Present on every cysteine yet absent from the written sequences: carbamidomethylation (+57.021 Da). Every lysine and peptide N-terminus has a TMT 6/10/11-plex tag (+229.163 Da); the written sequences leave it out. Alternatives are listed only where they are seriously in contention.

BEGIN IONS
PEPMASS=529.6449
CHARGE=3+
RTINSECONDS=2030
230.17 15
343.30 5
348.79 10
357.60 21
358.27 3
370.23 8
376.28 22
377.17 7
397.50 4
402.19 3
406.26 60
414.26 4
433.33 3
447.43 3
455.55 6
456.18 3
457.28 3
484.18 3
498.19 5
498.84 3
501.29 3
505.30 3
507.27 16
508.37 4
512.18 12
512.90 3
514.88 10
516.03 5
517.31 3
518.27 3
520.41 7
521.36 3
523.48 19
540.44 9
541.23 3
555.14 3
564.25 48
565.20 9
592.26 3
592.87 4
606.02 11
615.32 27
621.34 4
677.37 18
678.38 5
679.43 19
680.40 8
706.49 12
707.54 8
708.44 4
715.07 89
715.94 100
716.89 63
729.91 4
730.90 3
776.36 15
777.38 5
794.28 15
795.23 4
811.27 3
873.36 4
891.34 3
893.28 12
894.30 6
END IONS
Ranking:
- FYRDVLGMK (99%)
Modified residues: only the fixed ones
Chemical formula: C68[13C]8H121N15[15N]2O17S
Theoretical neutral mass: 1585.9056 Da
Precursor mass error: +4.6 ppm
Intensity explained: 33%
Cleavages seen: 7 of 8
Species: Homo sapiens
Observed mass: 1585.913 Da
Fragment matches:
406.26	b4^2+
564.25	y3
376.28	y1
679.43	b3-NH3
677.37	y4
507.27	y2
776.36	y5
512.18	b6^2+ or a2
606.02	y8^2+
348.79	b3^2+
565.20	y3 M+1
680.40	b3-NH3 M+1
777.38	y5 M+1
508.37	y2 M+1
358.27	y1-H2O

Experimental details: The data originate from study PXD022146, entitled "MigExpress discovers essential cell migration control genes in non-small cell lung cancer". The sample was prepared from Homo sapiens. Conditions of this sample: material: cultured cells (cell lysate); medium: RPMI with 10% FBS. Peptides were generated by digestion with trypsin. Instrument: Orbitrap Fusion Lumos (fragmentation by CID). Low-resolution MS/MS; allow 0.5 m/z on fragment masses.